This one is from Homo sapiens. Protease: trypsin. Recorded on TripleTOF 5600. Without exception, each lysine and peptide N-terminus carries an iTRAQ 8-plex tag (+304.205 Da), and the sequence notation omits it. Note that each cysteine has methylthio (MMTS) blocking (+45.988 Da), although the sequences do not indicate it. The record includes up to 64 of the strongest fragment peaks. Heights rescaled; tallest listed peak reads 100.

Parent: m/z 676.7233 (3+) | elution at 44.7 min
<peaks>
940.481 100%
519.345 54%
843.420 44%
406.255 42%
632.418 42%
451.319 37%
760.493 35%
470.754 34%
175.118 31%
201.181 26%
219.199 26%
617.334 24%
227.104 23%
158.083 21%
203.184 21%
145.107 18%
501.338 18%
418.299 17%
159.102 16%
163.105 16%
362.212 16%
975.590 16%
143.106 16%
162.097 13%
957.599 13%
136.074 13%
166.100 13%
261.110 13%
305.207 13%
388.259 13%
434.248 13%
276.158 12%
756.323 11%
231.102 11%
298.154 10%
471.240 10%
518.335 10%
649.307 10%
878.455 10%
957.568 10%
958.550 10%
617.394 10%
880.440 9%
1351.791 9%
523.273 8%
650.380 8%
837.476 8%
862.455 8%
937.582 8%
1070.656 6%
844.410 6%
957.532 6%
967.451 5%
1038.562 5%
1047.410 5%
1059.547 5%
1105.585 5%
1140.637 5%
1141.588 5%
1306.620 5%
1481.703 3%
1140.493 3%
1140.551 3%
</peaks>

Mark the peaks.
175.118 y1 +R; 617.334 y5; 843.420 y7 +PE; 940.481 y8 +P; 470.754 y8²⁺; 406.255 b1 +T; 519.345 b2 +L; 632.418 b3 +L; 760.493 b4 +Q; 975.590 b6 +QS; 501.338 b2-H2O; 957.568 b6-H2O; 958.550 b6-NH3; 1070.656 b7-H2O

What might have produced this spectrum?
TLLQQSLPPESQQVR
Conf.: 0.90
Other candidates: none close

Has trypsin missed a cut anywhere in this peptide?
It has none.

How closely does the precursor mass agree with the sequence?
Error +8.0 ppm vs. calculated m/z 676.7179.

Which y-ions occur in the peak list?
y1, y5, y7 and y8.

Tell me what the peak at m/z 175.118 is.
Identity of m/z 175.118: y1 - the last residue (R), charge 1+.